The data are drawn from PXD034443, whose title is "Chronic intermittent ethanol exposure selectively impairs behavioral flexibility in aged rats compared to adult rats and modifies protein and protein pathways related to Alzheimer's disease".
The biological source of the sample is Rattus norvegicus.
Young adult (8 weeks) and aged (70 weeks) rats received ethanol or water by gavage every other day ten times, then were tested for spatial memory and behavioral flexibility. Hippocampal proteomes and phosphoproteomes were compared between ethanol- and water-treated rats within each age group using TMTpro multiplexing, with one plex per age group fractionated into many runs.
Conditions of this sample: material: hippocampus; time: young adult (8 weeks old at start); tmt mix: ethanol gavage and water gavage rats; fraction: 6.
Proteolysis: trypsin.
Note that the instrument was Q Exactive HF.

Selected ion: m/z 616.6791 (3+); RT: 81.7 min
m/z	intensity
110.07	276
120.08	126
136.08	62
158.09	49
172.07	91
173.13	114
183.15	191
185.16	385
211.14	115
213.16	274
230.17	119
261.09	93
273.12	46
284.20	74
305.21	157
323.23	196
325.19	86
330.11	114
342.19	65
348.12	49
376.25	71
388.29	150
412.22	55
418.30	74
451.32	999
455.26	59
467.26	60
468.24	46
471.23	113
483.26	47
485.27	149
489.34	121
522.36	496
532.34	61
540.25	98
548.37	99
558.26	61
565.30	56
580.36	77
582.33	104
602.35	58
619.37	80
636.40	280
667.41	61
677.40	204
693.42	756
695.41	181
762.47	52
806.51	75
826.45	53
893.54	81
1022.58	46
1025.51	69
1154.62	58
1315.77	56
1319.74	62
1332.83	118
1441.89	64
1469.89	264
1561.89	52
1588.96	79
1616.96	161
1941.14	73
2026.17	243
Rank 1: VLASNPIMESIGNAK(+304.21) (99%)
PTMs: a TMTpro tag on K15 | Molecular formula: C74[13C]7H139N19[15N]2O25S | Share of listed intensity explained: 64% | Cleavages seen: 12 of 14 | From protein: Unconventional myosin-Va (Myo5a, Q9QYF3) | Residues: 196-210
Peak assignments: 172.07 = GN internal, 183.15 = PI-CO internal, 185.16 = a(2), 211.14 = PI internal, 213.16 = b(2), 261.09 = ME internal, 273.12 = ASN internal, 284.20 = b(3), 305.21 = tag ion, 325.19 = NPI internal, 330.11 = MES-H2O internal, 342.19 = PIM internal, 348.12 = MES internal, 412.22 = SNPI internal, 451.32 = y(1), 467.26 = b(5)-H2O, 468.24 = b(5)-NH3, 471.23 = PIME internal, 485.27 = b(5), 522.36 = y(2), 558.26 = PIMES internal, 565.30 = b(6)-NH3, 582.33 = b(6), 619.37 = y(3)-NH3, 636.40 = y(3), 667.41 = a(7), 677.40 = b(7)-H2O, 693.42 = y(4), 695.41 = b(7), 806.51 = y(5), 826.45 = b(8), 893.54 = y(6), 1022.58 = y(7)